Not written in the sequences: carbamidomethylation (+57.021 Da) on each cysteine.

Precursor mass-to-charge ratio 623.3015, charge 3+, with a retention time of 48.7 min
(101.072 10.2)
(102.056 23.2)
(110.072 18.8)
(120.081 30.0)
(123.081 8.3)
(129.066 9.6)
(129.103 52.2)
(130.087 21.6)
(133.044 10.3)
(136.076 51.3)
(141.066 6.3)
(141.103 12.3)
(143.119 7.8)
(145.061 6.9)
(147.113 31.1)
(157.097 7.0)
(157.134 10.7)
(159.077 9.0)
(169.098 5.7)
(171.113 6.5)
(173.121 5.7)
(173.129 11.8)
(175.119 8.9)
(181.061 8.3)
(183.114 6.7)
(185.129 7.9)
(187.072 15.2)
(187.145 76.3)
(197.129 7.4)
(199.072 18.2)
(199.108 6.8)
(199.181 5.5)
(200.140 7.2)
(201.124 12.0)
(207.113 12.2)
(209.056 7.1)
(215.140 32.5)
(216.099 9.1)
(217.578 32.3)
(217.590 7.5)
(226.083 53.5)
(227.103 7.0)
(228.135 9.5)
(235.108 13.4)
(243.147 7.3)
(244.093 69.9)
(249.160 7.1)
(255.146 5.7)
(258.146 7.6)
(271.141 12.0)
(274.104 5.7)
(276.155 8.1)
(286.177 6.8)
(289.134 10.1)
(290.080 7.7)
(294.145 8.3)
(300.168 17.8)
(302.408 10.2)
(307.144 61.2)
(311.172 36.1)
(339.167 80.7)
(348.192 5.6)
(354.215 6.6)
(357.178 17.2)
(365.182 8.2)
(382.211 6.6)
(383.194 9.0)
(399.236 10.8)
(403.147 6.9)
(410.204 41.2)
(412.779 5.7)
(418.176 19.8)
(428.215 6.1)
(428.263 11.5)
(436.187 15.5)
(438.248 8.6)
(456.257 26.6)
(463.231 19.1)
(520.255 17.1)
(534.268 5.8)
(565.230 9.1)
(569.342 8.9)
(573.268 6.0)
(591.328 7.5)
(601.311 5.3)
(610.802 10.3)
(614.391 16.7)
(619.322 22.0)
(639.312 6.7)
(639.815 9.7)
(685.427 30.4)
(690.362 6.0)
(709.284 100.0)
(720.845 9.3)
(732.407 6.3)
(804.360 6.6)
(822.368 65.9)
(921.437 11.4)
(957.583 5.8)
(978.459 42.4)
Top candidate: ENLAYGK[GG]GVLSGEECK (very strong)
PTMs: a diglycine remnant of ubiquitin on K7
Formula: C78H126N22O29S
Explained intensity: 65%
Bond coverage: 13 of 15
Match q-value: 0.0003
Protein match: Fanconi anemia group I protein (FANCI, Q9NVI1)
Measured neutral mass: 1866.883 Da
Fragment matches: a1 102.056; y1-H2O 129.103; y1-NH3 130.087; immonium C(cam) 133.044; immonium Y 136.076; SG internal 145.061; y1 147.113; GV internal 157.097; LA-CO internal 157.134; GE-CO internal 159.077; LS-CO internal 173.129; LS-H2O internal 183.114; LA internal 185.129; GE internal 187.072; NL-CO internal 200.140; LS internal 201.124; AY-CO internal 207.113; a2 216.099; b2-H2O 226.083; NL internal 228.135; AY internal 235.108; b2 244.093; LSG internal 258.146; SGE internal 274.104; y2-H2O 289.134; EC internal 290.080; GK[GG] internal 300.168; y2 307.144; b3-H2O 339.167; LAY internal 348.192; b3 357.178; K[GG]GV internal 399.236; SGEE internal 403.147; b4-H2O 410.204; y3-H2O 418.176; b4 428.215; y3 436.187; GK[GG]GV internal 456.257; YGK[GG] internal 463.231; YGK[GG]G internal 520.255; AYGK[GG] internal 534.268; y4 565.230; b5-H2O 573.268; y10++ 610.802; y11++ 639.312; y11++ M+1 639.815; y6 709.284; y12++ 720.845; y7-H2O 804.360; y7 822.368; y8 921.437; y9 978.459

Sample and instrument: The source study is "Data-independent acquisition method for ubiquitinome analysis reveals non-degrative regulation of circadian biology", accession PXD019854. Organism(s): Homo sapiens. Conditions of this sample: strain: U2OS; material: cells; treatment: MG132 (proteasome inhibitor); dose: 10 µM; time: 4 h; medium: DMEM with 10% fetal bovine serum; extract: diGly (K-ε-GG) antibody enrichment; fraction: pool P2. The peptides result from digestion with trypsin. Recorded with HCD fragmentation (instrument: Q Exactive).